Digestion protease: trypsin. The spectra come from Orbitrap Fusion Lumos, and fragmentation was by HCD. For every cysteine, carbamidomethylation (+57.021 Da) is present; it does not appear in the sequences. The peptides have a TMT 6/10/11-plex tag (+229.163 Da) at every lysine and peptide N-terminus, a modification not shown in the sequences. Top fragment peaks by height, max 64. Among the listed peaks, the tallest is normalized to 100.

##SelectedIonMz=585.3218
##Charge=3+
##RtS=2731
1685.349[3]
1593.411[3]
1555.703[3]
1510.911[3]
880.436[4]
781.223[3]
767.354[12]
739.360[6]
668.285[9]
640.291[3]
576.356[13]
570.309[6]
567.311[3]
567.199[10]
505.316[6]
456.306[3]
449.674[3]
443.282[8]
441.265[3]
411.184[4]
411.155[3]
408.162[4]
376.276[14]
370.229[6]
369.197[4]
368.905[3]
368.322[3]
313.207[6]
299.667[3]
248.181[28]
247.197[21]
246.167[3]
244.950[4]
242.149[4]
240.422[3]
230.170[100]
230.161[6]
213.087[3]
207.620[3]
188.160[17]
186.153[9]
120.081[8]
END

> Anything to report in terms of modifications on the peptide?
Yes. Reportable: phosphorylation on T1.

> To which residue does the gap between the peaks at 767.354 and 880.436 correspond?
Observed difference: 113.082. Matching residue: leucine or isoleucine (L/I). Residue mass: 113.084.

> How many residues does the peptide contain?
11 amino acid residues.

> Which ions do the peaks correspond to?
y1 +K = 376.276 | y2 +E = 505.316 | y3 +A = 576.356 | b1 +T(+79.97) = 411.184 | b3 +QE = 668.285 | b4 +V = 767.354 | b5 +L = 880.436 | b2-H3PO4 = 441.265 | b3-H3PO4 = 570.309 | a3 = 640.291 | a4 = 739.360 | int AVA = 242.149 | tag ion = 230.170

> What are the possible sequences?
T(+79.97)QEVLQAVAEK
Estimated probability: 99%
Other candidates: none found

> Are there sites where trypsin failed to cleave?
Zero missed sites.